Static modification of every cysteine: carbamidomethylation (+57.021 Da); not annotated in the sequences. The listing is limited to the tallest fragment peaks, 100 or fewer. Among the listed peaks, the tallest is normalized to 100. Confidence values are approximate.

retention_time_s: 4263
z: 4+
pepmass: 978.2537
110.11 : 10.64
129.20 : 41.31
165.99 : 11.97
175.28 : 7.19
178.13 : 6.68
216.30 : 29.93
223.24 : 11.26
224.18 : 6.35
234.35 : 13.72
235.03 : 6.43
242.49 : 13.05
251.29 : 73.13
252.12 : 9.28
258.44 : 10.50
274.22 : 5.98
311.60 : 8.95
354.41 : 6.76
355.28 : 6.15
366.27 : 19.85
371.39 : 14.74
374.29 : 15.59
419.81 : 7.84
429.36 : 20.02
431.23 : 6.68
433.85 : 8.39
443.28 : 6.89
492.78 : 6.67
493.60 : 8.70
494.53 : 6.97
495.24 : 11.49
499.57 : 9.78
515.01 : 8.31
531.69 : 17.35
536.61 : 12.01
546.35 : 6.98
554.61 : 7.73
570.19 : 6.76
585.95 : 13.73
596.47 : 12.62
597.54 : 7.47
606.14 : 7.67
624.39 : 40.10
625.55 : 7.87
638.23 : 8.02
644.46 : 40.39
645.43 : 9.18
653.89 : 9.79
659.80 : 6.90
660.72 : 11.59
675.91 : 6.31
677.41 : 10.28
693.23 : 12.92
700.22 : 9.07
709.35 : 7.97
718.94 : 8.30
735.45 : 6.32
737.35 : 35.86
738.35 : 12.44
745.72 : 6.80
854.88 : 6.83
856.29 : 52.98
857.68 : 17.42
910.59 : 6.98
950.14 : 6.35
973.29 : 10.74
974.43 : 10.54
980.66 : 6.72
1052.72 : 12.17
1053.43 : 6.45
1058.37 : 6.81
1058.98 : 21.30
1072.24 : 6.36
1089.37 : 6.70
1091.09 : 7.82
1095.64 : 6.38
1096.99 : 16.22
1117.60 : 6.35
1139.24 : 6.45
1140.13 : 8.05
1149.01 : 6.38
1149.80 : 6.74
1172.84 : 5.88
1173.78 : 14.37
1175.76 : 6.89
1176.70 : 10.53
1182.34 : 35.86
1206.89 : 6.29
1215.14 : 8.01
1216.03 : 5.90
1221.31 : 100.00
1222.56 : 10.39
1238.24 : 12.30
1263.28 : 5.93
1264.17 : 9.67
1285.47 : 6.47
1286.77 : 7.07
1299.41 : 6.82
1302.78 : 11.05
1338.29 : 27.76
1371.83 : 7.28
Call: LHDEEIQELQAQIQ(+0.98)EQHVQIDVDVSKPDLTAALR
Certainty: possible
Close rivals: LHDEEIQELQAQ(+0.98)IQEQHVQIDVDVSKPDLTAALR (unlikely); LHDEEIQELQAQIQEQ(+0.98)HVQIDVDVSKPDLTAALR (unlikely); LHDEEIQELQAQIQEQHVQ(+0.98)IDVDVSKPDLTAALR (unlikely)
The site of the modification is ambiguous.
From protein: Vimentin (Vim, P20152); Species: Mus musculus; Observed mass: 3908.986 Da
Assignments, assuming the first: 110.11 = imm(H); 175.28 = y1; 223.24 = a2; 251.29 = b2; 366.27 = b3; 495.24 = b4; 536.61 = y10^2; 585.95 = y11^2; 624.39 = b5; 625.55 = b5 13C; 644.46 = y6; 645.43 = y6 13C; 653.89 = b11^2 or y18-H2O^3; 693.23 = y13^2; 737.35 = b6; 738.35 = b6 13C; 856.29 = y8; 973.29 = y26^3; 1058.98 = y28^3; 1117.60 = y20^2; 1149.80 = b19^2; 1182.34 = y21^2; 1302.78 = y23^2; 1338.29 = y24^2

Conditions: Organism of origin: Mus musculus. Peptides were produced with trypsin as the protease. MS2 spectra: HCD, acquired on Orbitrap Fusion Lumos. Fragment tolerance: 0.5 m/z.